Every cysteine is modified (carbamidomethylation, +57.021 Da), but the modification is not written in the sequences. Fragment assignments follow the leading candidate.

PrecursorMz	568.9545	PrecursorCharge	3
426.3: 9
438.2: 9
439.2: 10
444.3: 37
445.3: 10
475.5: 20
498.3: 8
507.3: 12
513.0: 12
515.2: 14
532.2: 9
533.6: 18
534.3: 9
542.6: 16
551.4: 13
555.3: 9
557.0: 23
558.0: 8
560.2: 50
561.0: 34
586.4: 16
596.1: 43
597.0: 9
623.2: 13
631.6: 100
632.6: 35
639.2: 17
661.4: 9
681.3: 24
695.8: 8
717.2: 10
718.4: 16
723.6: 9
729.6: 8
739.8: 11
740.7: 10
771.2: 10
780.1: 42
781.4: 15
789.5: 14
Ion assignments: 426.3 b5-H2O, 444.3 b5, 445.3 b5 iso1, 475.5 y8++, 515.2 b6, 560.2 y10++, 586.4 b7, 596.1 y11++, 631.6 y12++, 661.4 y5, 718.4 y6, 723.6 b15++, 780.1 b16++, 789.5 y7
Peptide candidates:
1. GSEAVAAGLCAGQCILK: 0.99
Mods: only the fixed ones
Formula: C70H121N21O24S2
Monoisotopic mass: 1703.8335 Da
Precursor mass error: +4.8 ppm
Share of listed intensity explained: 52%
Backbone bonds with an ion: 9 of 16
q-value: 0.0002
Species: Mus musculus
Precursor neutral mass: 1703.842 Da
Residues the ladder does not order: G1-V5, G8-L9, Q13-I15

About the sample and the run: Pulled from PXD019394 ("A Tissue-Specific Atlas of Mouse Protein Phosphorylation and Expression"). Sample from Mus musculus. enzyme=trypsin. Peptides were fragmented with CID and the spectra were recorded on LTQ Orbitrap. MS2 resolution: low (0.5 m/z tolerance).